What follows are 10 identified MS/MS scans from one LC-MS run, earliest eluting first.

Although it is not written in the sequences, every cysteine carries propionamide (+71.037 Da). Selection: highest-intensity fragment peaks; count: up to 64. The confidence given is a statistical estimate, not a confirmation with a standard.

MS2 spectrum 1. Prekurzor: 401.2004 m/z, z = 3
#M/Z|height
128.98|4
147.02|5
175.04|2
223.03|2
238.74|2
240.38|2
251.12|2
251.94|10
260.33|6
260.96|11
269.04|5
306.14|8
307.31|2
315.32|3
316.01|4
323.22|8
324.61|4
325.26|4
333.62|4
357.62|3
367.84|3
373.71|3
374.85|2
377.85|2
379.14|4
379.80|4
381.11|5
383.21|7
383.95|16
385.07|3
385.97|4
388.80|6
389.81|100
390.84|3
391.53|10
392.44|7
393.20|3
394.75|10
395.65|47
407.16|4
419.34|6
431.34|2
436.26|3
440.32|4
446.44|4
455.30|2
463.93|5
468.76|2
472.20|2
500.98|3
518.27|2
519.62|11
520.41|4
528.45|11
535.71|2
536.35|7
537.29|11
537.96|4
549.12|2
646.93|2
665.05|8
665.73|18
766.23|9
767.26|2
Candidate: KGHITEEMEK (prob. 99%)
Peaks accounted for:
y1 147.02
b3 323.22
y6++ 383.95
y3 407.16
b4 436.26
y7++ 440.32
b9-H2O++ or b9-NH3++ 519.62
b9++ or y9-H2O++ 528.45
y4 536.35
b5 or y9++ 537.29
y5 665.05
y6 766.23
y6 iso1 767.26

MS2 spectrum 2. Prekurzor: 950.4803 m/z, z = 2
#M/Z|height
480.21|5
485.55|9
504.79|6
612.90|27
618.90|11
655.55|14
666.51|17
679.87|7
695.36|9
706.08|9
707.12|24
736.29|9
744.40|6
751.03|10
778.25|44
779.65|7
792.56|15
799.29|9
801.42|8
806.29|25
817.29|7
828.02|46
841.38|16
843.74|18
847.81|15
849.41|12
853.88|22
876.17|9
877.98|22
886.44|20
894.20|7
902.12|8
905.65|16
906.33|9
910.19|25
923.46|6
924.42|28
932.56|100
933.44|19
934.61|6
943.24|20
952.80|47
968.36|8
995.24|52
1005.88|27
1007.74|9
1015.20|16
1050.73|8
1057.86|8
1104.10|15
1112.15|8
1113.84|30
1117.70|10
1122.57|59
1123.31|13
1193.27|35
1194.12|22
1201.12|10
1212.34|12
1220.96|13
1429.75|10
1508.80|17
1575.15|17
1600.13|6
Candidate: SNVQDGSVVHVAPGGYSVK (prob. 90%)
Peaks accounted for:
y7 707.12
y15++ 736.29
y8 778.25
b17++ 828.02
b9 886.44
y11 1113.84
b11 1122.57
b12 1193.27
b12 iso1 1194.12

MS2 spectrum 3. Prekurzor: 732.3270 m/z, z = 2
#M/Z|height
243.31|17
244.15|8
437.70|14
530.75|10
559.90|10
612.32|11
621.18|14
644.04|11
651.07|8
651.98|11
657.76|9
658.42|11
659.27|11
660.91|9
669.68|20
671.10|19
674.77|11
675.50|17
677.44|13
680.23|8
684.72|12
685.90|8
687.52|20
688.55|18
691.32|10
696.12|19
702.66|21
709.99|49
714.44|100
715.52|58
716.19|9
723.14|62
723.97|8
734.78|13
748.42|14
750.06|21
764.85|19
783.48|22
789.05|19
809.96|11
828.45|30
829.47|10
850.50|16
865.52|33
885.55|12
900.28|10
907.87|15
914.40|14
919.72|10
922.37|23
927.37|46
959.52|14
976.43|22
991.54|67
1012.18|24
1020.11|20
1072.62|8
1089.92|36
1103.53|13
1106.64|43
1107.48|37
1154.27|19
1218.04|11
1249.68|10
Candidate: DGGNEYNPEMPLK (prob. 99%)
Peaks accounted for:
y6 714.44
y6 iso1 715.52
p-H2O++ 723.14
y7 828.45
y7 iso1 829.47
b9 976.43
y8 991.54
y9-NH3 1103.53

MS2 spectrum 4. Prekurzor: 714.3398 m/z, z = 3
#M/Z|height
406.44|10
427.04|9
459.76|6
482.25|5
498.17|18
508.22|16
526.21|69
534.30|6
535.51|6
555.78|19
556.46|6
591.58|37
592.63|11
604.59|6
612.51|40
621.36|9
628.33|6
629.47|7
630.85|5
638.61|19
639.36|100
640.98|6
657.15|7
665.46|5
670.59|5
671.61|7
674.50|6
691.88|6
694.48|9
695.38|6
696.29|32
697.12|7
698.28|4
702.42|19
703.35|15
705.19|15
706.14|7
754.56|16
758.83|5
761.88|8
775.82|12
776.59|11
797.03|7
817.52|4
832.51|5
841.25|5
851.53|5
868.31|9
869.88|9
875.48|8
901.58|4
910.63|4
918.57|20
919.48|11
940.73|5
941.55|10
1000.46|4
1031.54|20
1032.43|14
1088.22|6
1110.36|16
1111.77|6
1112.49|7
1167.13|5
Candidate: AKDNDGGFIIGGQNYGQGSSR (prob. 90%)
Peaks accounted for:
y4 406.44
b5-H2O 526.21
y5 534.30
y11++ 555.78
y6 591.58
y6 iso1 592.63
y12++ 612.51
b14++ 694.48
y7 754.56
b15++ 775.82
y8-NH3 851.53
y8 or b17++ 868.31
b9-NH3 901.58
b9 918.57
b9 iso1 919.48
b19++ 940.73
b10 1031.54
b10 iso1 1032.43

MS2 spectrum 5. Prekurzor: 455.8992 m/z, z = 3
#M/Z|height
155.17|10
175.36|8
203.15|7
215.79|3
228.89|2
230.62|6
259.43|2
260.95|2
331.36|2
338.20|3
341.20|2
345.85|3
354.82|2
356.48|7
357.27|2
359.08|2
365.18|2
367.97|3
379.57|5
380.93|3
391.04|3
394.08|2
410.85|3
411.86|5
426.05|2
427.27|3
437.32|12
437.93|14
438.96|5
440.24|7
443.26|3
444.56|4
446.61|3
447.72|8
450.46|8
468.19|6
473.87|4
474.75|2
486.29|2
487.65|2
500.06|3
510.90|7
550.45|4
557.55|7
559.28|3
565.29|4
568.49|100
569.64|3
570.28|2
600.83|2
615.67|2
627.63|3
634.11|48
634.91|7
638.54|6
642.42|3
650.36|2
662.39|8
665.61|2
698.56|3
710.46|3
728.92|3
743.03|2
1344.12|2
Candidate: VMDNLKEAFGNK (prob. 90%)
Peaks accounted for:
a2 203.15
y9++ 510.90
y10++ 568.49
y11++ 634.11

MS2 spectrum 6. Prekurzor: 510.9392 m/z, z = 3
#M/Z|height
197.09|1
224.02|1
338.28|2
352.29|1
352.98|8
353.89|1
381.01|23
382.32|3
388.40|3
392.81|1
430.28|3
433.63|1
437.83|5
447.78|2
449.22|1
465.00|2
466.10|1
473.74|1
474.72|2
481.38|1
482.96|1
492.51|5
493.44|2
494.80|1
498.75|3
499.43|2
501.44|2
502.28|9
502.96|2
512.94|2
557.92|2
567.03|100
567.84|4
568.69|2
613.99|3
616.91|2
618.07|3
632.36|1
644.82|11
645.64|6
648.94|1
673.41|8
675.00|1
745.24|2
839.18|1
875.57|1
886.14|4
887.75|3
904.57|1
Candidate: ELGVEEVTEEKIR (prob. 90%)
Peaks accounted for:
b4-H2O 381.01
y6++ 388.40
y11+++ 430.28
y7++ 437.83
y8++ 502.28
y9++ 567.03
y11++ 644.82

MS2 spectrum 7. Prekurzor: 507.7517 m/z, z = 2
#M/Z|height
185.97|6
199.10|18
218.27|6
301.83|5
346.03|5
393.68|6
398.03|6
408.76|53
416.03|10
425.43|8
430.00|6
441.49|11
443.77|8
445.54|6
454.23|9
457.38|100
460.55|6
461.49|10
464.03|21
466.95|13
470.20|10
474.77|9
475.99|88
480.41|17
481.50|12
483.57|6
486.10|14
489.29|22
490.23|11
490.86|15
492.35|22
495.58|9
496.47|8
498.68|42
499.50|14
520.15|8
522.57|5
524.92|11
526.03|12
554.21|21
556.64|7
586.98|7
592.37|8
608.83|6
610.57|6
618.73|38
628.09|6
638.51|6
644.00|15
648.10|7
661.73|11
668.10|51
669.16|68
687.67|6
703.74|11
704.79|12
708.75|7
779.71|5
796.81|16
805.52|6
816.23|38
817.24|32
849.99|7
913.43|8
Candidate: TPFDIFM[Oxidation]K (prob. 98%)
Peaks accounted for:
b2 199.10
b3 346.03
y6++ 408.76
y7++ 457.38
p-H2O++ 498.68
y4 554.21
y5 669.16
y6 816.23
y7 913.43

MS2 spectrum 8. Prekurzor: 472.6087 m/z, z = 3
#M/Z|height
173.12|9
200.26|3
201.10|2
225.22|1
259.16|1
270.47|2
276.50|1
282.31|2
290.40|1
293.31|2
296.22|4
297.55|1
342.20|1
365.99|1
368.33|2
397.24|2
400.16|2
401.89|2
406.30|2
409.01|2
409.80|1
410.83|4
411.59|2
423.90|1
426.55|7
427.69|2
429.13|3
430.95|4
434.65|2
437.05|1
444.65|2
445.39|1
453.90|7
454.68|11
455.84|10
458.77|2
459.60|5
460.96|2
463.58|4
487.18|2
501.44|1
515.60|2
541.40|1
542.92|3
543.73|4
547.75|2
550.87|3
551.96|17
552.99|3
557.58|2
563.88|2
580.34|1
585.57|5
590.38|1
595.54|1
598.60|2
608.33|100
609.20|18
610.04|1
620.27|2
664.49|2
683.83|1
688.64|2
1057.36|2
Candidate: SLLQETLDKIQK (prob. 90%)
Peaks accounted for:
a2 173.12
b3-H2O 296.22
y9-H2O++ 542.92
y9++ 551.96
y10++ 608.33

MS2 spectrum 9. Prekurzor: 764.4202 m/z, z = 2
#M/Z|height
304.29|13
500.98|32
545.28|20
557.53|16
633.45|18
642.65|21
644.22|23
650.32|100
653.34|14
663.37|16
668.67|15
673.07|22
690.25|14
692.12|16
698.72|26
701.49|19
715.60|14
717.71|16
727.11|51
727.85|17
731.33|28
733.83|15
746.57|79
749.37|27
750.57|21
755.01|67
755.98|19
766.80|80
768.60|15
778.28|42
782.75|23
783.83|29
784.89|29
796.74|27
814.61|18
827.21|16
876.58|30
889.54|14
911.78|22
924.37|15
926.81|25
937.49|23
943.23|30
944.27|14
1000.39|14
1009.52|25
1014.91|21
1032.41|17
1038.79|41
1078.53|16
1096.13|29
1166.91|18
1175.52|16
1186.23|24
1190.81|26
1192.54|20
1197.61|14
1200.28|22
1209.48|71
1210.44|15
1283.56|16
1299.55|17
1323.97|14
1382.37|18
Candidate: VELGDAEIQEIIAK (prob. 98%)
Peaks accounted for:
y12++ 650.32
y6 701.49
p-H2O++ 755.01
y7 814.61
b9-H2O 937.49
y8 943.23
y8 iso1 944.27
b11 1197.61
y12 1299.55

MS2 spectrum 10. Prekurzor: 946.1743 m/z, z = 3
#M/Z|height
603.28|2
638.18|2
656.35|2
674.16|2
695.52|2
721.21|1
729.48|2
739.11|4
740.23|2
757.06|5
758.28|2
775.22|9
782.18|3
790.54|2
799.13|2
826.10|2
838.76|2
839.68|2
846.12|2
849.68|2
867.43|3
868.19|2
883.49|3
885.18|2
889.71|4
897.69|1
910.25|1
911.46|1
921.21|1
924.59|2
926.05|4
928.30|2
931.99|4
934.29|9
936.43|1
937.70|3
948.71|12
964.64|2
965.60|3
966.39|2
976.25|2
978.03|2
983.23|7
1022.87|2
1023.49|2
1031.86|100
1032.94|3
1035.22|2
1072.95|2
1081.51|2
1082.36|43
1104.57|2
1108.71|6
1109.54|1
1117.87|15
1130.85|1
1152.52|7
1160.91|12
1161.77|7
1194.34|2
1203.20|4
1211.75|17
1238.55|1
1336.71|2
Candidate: VAMITSATPGCGGGTGPITTALLAQHVIK (prob. 90%)
Peaks accounted for:
b7-H2O 656.35
b8 775.22
y15++ 782.18
y18++ 867.43
y27+++ 889.71
y20++ 983.23
y21++ 1031.86
y22++ 1082.36
y23-H2O++ 1108.71
y23++ 1117.87
y24++ 1160.91
y25++ 1211.75

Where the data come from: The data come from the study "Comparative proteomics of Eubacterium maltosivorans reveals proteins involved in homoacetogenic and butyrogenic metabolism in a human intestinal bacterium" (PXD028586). The specimen is from Eubacterium maltosivorans. Sample conditions: material: cells; time: late exponential phase. The protein sample was treated with trypsin for digestion. MS/MS on LTQ Orbitrap, fragmentation by CID. Fragments were measured at unit resolution, so match them within 0.5 m/z.